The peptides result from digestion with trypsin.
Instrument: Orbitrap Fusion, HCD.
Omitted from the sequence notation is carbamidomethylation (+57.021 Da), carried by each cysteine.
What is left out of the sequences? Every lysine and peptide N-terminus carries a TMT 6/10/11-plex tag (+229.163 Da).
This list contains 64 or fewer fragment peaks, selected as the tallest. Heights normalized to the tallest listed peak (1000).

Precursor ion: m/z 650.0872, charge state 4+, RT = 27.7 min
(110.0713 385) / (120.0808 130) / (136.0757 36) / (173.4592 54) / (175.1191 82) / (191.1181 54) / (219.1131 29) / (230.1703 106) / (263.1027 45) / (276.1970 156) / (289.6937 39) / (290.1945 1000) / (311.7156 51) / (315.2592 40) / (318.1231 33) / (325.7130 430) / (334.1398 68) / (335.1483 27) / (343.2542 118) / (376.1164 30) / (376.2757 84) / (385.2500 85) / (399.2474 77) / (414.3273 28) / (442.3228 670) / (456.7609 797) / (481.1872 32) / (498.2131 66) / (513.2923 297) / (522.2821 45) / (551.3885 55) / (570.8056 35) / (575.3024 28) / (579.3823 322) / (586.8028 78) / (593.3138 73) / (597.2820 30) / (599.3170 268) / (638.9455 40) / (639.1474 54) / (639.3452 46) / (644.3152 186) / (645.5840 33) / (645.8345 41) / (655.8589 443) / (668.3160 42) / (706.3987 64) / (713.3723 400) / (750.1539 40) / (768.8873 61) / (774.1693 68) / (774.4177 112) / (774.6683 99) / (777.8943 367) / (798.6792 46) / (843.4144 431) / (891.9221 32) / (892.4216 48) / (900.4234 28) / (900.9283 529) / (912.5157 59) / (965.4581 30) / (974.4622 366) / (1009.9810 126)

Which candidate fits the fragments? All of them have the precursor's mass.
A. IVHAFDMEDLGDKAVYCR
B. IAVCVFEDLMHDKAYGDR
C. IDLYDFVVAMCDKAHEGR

Result: A, IVHAFDMEDLGDKAVYCR.

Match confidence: 0.99
Labelled peaks: {"175.1191": "y1+", "335.1483": "y2+", "498.2131": "y3+", "597.2820": "y4+", "668.3160": "y5+", "513.2923": "y6++", "570.8056": "y7++", "599.3170": "y8++", "655.8589": "y9++", "713.3723": "y10++", "777.8943": "y11++", "843.4144": "y12++", "900.9283": "y13++", "974.4622": "y14++", "1009.9810": "y15++", "343.2542": "b1+", "442.3228": "b2+", "579.3823": "b3+", "290.1945": "b3++", "325.7130": "b4++", "399.2474": "b5++", "912.5157": "b6+", "456.7609": "b6++", "522.2821": "b7++", "586.8028": "b8++", "644.3152": "b9++", "318.1231": "y2-NH3+", "481.1872": "y3-NH3+", "768.8873": "y11-H2O++", "891.9221": "y13-H2O++", "892.4216": "y13-NH3++", "965.4581": "y14-H2O++", "315.2592": "a1+", "414.3273": "a2+", "551.3885": "a3+", "645.5840": "p-H2O++++", "645.8345": "p-NH3++++", "191.1181": "internal-AF-CO", "219.1131": "internal-AF", "263.1027": "internal-FD", "334.1398": "internal-AFD", "376.1164": "internal-DME", "110.0713": "imm(H)", "120.0808": "imm(F)", "136.0757": "imm(Y)", "230.1703": "whole tag"}